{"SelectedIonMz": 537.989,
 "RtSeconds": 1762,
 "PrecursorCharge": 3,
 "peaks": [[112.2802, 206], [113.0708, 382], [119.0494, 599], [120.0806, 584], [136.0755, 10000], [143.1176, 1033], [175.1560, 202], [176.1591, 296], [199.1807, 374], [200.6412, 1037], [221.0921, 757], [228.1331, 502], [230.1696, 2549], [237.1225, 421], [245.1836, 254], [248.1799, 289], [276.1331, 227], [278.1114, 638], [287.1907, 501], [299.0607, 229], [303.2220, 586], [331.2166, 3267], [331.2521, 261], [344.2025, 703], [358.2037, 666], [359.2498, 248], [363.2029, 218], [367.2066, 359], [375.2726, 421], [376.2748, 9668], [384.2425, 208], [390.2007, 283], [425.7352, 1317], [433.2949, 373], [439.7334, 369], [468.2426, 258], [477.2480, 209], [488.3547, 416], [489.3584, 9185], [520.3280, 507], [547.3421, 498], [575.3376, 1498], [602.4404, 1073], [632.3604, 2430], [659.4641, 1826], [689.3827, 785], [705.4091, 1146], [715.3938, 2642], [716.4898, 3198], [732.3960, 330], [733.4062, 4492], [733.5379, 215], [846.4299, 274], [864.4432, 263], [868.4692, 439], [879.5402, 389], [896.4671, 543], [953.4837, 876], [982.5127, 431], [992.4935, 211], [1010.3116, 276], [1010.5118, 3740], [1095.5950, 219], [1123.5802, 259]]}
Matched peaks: Imm-F = 120.0806, Imm-Y = 136.0755, YG internal = 221.0921, GGL internal = 228.1331, whole tag = 230.1696, y2^2 = 245.1836, YGG internal = 278.1114, a1 = 303.2220, b1 = 331.2166, y1-17 = 359.2498, y1 = 376.2748, y2 = 489.3584, a3 = 547.3421, b3 = 575.3376, y3 = 602.4404, b4 = 632.3604, y4 = 659.4641, a5 = 705.4091, b5-18 = 715.3938, y5 = 716.4898, b5 = 733.4062, a6 = 868.4692, y6 = 879.5402, b6 = 896.4671, b7 = 953.4837, a8 = 982.5127, b8-18 = 992.4935, b8 = 1010.5118, a9 = 1095.5950, b9 = 1123.5802
Putative peptide: (+229.16)-TPFGTYGGLLK(+229.16) [very strong, 99%]
Modifications: a TMT 6/10/11-plex tag on the N-terminus and a TMT 6/10/11-plex tag on K11
Explained intensity: 82%
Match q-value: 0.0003
Residues whose order the peaks leave open: P2-F3

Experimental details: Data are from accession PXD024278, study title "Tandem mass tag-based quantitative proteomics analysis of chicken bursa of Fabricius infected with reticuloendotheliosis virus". Species: Gallus gallus. Conditions of this sample: strain: specific-pathogen-free chicken; material: bursa of Fabricius; fraction: 8. The proteins had been digested by trypsin. Measured on Q Exactive Plus (HCD).